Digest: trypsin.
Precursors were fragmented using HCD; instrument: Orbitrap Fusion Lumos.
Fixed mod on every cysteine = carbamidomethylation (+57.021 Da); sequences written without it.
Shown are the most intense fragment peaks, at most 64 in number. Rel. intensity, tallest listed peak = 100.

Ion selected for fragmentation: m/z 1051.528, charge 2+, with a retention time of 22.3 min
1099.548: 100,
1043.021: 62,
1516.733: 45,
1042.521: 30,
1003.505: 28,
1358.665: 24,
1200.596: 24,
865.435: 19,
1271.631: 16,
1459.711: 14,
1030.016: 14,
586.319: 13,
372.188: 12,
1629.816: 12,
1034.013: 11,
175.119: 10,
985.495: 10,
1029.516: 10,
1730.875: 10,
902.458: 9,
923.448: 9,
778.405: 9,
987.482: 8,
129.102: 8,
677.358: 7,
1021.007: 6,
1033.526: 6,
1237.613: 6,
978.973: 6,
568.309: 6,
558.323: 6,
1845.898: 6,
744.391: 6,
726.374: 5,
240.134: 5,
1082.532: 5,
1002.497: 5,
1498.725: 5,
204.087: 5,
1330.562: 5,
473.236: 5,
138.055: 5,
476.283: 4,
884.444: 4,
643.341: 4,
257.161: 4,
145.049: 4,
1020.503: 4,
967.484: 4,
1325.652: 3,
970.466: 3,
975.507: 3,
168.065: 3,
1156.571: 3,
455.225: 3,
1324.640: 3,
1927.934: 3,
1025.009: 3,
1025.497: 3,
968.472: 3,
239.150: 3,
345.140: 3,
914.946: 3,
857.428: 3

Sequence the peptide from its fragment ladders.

Precursor at m/z 1051.528 and 2+, hence neutral mass 2101.041 Da.

The y series goes from the C-terminus, and its starting value is water plus a proton (19.018):
y1 175.119: +156.101 = R
y 476.283: +301.164 = a gap, not read here
y 677.358: +201.075 = maybe N + S; order not shown
y 778.405: +101.047 = T
y 865.435: +87.030 = S
y 1002.497: +137.062 = H
y 1099.548: +97.051 = P
y 1200.596: +101.048 = T
y 1271.631: +71.035 = A
y 1358.665: +87.034 = S
y 1459.711: +101.046 = T
y 1516.733: +57.022 = G
y 1629.816: +113.083 = L/I
y 1730.875: +101.059 = T
y 1845.898: +115.023 = D
Mass difference, last y ion to MH+: 256.15 = maybe K + Q; order not shown

b series, read from the N-terminus, beginning at a proton (1.007):
b2 257.161: +256.154 = maybe K + Q; order not shown
b3 372.188: +115.027 = D
b4 473.236: +101.048 = T
b5 586.319: +113.083 = L/I
b6 643.341: +57.022 = G
b7 744.391: +101.050 = T
b9 902.458: +158.067 = maybe A + S, or G + T; order not shown
b10 1003.505: +101.047 = T
b12 1237.613: +234.108 = maybe A + Y, or F + S, or H + P; order not shown
b13 1324.640: +87.027 = S
b 1927.934: +603.294 = a gap, not read here
MH+ less water exceeds the last b ion by 156.10, corresponding to R

These steps get as far as [256.154]DTLGTSATPHST[201.075][301.164]R, leaving the gaps open. L = Leu or Ile.

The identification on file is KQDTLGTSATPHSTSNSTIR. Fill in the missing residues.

256.154: KQ, 256.154 by calculation
201.075: SN, 201.075 by calculation
301.164: STI, 301.164 by calculation
Total: 2101.040 Da calculated, 2101.041 Da from the precursor.

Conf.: 0.99
Marked peaks:
175.12,y1
239.15,b2-18
240.13,b2-17
257.16,b2
345.14,internal QDT
372.19,b3
455.23,b4-18
473.24,b4
476.28,y4
558.32,a5
568.31,b5-18
586.32,b5
643.34,b6
677.36,y6
726.37,b7-18
744.39,b7
778.41,y7
857.43,y17-17^2+
865.44,y8
884.44,b9-18
902.46,b9
923.45,y18^2+
975.51,a10
978.97,y19-17^2+
985.50,b10-18
987.48,y19^2+
1002.50,y9
1003.51,b10
1042.52,prec-18^2+
1043.02,prec-17^2+
1099.55,y10
1200.60,y11
1237.61,b12
1271.63,y12
1324.64,b13
1325.65,b13 isotope
1358.67,y13
1459.71,y14
1498.73,y15-18
1516.73,y15
1629.82,y16
1730.88,y17
1845.90,y18
1927.93,b19